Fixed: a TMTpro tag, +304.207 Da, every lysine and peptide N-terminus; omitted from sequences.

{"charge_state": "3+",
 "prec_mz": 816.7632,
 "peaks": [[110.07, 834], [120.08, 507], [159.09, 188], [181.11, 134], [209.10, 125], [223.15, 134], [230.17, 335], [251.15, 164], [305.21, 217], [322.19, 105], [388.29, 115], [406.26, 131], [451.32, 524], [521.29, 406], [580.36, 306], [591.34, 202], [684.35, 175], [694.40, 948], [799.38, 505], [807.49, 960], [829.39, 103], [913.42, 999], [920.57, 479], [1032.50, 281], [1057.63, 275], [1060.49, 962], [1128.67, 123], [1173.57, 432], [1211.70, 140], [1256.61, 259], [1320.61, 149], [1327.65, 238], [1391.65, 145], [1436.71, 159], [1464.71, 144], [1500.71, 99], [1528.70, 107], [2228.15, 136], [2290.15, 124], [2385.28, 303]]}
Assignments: 451.32 y1; 580.36 y2; 694.40 y3; 807.49 y4; 920.57 y5; 1057.63 y6; 1128.67 y7; 406.26 b1; 521.29 b2; 684.35 b3; 799.38 b4; 913.42 b5; 1060.49 b6; 1173.57 b7; 1320.61 b8; 1391.65 b9; 1528.70 b10; 1211.70 y8-CH4SO; 1256.61 b8-CH4SO; 1327.65 b9-CH4SO; 1464.71 b10-CH4SO; 1032.50 a6; 1500.71 a10; 181.11 int. AH-CO; 209.10 int. AH; 223.15 int. HL-CO; 251.15 int. HL; 322.19 int. AHL; 110.07 Imm-H; 120.08 Imm-F; 305.21 tag ion
Proposed peptide: TDYDNFLM[+15.9949]AHLINEK (99%)
Modifications: oxidation on M8
Elemental formula: C97[13C]14H172N22[15N]4O33S
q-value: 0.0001
Measured neutral mass: 2447.268 Da
Order not shown by the fragments: none

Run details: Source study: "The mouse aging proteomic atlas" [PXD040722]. Taxonomy: Mus musculus. Sample details: strain: C57BL/6J; genotype: wild type; mixed in run: ages 6, 15, 24 and 30 months. Digestion: trypsin. The instrument used was Orbitrap Fusion Lumos.